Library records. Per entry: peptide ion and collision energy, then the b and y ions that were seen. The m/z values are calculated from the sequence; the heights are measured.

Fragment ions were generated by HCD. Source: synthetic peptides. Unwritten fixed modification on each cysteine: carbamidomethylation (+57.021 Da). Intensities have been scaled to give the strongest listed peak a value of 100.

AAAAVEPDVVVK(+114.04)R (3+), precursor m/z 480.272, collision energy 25
143.081, 44 = b2; 175.119, 6 = y1
214.119, 25 = b3; 258.666, 4 = y3++
285.156, 14 = b4; 308.200, 10 = y4++
357.735, 4 = y5++; 384.224, 9 = b5
417.257, 18 = y2; 463.775, 100 = y7++
513.267, 13 = b6; 516.325, 49 = y3
528.296, 11 = y8++; 577.830, 10 = y9++
613.349, 11 = y10++; 615.394, 36 = y4
648.867, 17 = y11++; 684.386, 2 = y12++
714.462, 8 = y5; 725.346, 7 = b8
824.415, 6 = b9; 829.489, 4 = y6
926.542, 38 = y7; 1055.584, 5 = y8

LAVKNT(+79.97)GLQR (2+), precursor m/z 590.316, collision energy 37
175.119, 100 = y1; 185.128, 95 = b2
284.197, 8 = b3; 303.178, 12 = y2
416.262, 6 = y3; 448.721, 50 = y7++
473.283, 86 = y4; 498.255, 19 = y8++
526.335, 8 = b5; 533.774, 20 = y9++
768.340, 22 = y6; 896.435, 26 = y7
995.503, 16 = y8

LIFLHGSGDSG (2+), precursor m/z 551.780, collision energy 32
163.071, 31 = y2; 227.175, 35 = b2
374.244, 9 = b3; 422.152, 3 = y5
479.173, 8 = y6; 616.232, 57 = y7
624.387, 5 = b5; 681.408, 3 = b6
729.316, 15 = y8; 768.440, 3 = b7
876.385, 100 = y9; 940.489, 20 = b9
989.469, 16 = y10

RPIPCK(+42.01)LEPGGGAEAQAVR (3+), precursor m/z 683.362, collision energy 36
175.119, 12 = y1; 254.161, 8 = b2
274.187, 3 = y2; 337.185, 3 = y6++
345.224, 5 = y3; 367.245, 31 = b3
397.721, 8 = b6++; 454.263, 3 = b7++
473.283, 6 = y4; 506.762, 22 = y11++
518.784, 2 = b8++; 544.320, 22 = y5
624.329, 8 = b5; 673.363, 15 = y6
744.400, 7 = y7; 794.434, 31 = b6
801.421, 10 = y8; 858.443, 24 = y9
907.518, 16 = b7; 915.464, 54 = y10
1012.517, 100 = y11; 1036.561, 41 = b8
1141.560, 8 = y12; 1254.644, 2 = y13

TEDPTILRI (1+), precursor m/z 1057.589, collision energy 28
657.309, 2 = b6; 712.472, 100 = y6
770.393, 1 = b7; 827.499, 6 = y7
926.494, 2 = b8